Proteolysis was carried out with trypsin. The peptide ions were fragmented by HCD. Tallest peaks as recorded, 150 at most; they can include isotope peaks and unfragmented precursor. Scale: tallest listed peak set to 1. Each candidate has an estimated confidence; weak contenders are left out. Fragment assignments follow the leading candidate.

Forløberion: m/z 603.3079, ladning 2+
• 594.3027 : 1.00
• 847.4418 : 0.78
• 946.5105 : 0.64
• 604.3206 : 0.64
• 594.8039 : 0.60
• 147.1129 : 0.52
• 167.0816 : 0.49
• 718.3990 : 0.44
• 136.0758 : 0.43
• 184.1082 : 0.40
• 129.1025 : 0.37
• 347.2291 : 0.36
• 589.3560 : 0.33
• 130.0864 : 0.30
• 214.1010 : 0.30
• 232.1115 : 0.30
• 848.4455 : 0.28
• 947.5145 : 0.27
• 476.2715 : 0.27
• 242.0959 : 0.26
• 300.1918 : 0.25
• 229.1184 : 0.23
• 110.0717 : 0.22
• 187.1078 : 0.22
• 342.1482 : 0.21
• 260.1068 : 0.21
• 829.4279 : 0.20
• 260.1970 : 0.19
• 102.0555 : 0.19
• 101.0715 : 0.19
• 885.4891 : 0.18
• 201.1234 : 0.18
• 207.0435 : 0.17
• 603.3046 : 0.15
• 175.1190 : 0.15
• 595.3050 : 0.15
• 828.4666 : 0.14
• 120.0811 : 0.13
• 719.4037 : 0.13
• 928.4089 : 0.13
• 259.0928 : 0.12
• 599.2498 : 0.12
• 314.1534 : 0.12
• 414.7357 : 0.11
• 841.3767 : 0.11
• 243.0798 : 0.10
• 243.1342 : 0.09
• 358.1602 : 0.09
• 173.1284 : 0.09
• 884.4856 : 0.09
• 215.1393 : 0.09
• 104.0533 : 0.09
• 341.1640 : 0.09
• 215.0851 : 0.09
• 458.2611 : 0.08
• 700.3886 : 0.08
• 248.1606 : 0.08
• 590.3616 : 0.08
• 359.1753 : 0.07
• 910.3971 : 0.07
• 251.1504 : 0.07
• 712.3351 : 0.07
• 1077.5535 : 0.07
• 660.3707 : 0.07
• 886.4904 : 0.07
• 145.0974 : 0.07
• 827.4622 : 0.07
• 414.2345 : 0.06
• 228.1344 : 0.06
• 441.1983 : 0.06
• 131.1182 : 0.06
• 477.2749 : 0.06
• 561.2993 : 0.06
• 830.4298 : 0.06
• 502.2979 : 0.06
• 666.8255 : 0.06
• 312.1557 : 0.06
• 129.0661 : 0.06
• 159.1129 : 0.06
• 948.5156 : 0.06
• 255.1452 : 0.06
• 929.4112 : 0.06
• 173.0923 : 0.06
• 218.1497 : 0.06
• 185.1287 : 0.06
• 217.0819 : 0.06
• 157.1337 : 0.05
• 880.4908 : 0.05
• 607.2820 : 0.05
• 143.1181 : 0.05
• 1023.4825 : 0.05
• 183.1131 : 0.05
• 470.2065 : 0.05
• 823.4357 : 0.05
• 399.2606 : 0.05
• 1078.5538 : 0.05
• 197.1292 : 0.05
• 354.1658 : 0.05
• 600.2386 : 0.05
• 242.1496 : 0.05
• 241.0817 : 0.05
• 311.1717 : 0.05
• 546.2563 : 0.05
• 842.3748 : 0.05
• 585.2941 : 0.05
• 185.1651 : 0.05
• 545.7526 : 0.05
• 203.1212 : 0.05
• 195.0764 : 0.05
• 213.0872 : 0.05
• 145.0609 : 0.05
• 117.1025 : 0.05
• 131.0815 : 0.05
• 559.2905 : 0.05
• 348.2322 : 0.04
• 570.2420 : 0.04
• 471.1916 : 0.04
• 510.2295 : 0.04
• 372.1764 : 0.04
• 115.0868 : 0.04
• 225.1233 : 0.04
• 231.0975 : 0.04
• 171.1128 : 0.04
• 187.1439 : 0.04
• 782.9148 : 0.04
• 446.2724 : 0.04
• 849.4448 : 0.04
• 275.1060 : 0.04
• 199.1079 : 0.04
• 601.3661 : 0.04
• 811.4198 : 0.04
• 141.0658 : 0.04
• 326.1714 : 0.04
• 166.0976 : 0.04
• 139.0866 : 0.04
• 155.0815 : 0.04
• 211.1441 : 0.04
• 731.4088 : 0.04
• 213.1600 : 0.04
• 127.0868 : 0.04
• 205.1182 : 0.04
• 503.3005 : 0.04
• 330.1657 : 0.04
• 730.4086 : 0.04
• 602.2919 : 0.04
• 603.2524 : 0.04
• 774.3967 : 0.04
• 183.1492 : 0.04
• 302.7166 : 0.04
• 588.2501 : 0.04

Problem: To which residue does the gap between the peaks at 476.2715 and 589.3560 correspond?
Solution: They sit 113.0845 apart, and that matches leucine or isoleucine (L/I) (residue mass 113.0841).

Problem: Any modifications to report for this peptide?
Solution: Nope.

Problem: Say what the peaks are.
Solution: 594.30 is precursor-H2O++ | 847.44 is y7+ | 946.51 is y8+ | 594.80 is precursor-H2O++ iso1 | 147.11 is y1+ | 718.40 is y6+ | 129.10 is y1-H2O+ | 347.23 is y3+ | 589.36 is y5+ | 130.09 is y1-NH3+ | 232.11 is a2+ | 848.45 is y7+ iso1 | 947.51 is y8+ iso1 | 476.27 is y4+ | 242.10 is b2-H2O+ | 229.12 is internal VE | 342.15 is b3-NH3+ | 260.11 is b2+ | 829.43 is y7-H2O+ | 260.20 is y2+ | 102.06 is imm(E) | 101.07 is a1+ | 201.12 is internal SL | 603.30 is precursor++ | 595.31 is precursor-H2O++ iso2 | 719.40 is y6+ iso1 | 928.41 is b8-H2O+ | 259.09 is internal EE | 599.25 is b5-H2O+ | 841.38 is b7-H2O+ | 243.08 is b2-NH3+ | 243.13 is internal EI | 358.16 is internal VEE | 173.13 is internal SL-CO | 215.14 is internal EI-CO | 104.05 is imm(M) | 341.16 is b3-H2O+ | 458.26 is y4-H2O+ | 700.39 is y6-H2O+ | 590.36 is y5+ iso1 | 359.18 is b3+ | 712.34 is b6-H2O+ | 1077.55 is y9+ | 477.27 is y4+ iso1 | 830.43 is y7-H2O+ iso1 | 312.16 is internal IES-H2O | 948.52 is y8+ iso2 | 929.41 is b8-H2O+ iso1 | 217.08 is internal ES | 183.11 is internal SL-H2O | 470.21 is b4-H2O+ | 1078.55 is y9+ iso1 | 354.17 is internal EEI-H2O | 600.24 is b5-NH3+ | 241.08 is internal EE-H2O | 842.37 is b7-H2O+ iso1 | 348.23 is y3+ iso1 | 471.19 is b4-NH3+ | 372.18 is internal EEI | 225.12 is internal EI-H2O | 231.10 is internal EE-CO | 849.44 is y7+ iso2 | 330.17 is internal IES

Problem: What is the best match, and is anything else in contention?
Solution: QMVEEIESLK (very high)